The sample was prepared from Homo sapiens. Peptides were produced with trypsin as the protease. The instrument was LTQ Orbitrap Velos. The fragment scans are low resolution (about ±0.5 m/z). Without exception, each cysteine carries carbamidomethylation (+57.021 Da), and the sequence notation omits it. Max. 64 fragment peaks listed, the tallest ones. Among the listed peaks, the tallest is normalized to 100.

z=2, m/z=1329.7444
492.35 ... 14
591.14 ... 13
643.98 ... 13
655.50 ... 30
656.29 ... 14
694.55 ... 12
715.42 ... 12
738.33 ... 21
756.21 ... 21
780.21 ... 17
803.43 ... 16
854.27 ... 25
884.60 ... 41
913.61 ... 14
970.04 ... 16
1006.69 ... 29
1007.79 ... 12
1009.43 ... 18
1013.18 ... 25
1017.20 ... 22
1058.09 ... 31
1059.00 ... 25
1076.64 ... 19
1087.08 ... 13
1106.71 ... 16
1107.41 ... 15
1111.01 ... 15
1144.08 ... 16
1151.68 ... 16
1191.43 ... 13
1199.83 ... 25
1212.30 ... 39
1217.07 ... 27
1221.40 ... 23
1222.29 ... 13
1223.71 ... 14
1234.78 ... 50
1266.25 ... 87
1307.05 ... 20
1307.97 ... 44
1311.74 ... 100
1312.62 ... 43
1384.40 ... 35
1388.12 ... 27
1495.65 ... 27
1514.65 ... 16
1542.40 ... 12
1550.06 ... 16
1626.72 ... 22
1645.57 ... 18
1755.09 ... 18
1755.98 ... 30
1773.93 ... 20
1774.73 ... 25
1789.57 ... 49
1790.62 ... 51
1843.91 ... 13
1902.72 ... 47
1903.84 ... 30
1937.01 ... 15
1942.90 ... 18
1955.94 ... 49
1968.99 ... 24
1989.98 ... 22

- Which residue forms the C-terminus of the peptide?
  K, that is, lysine.

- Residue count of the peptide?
  24 residues.

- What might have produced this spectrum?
  LLVSQGASIYIENKEEKTPLQVAK (confidence 0.99)

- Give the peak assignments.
  y(7)+ or b(8)+ = 756.21; y(8)+ = 884.60; y(9)+ = 1013.18; b(20)++ = 1107.41; y(12)+ = 1384.40; y(14)+ = 1626.72; b(15)+ = 1645.57; b(16)+ = 1774.73; y(15)+ = 1789.57; y(15)+ 13C = 1790.62; y(16)+ or b(17)+ = 1902.72; y(17)+ = 1989.98

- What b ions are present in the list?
  b15, b16 and b20.

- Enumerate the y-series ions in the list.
  y8, y9, y12, y14, y15 and y17.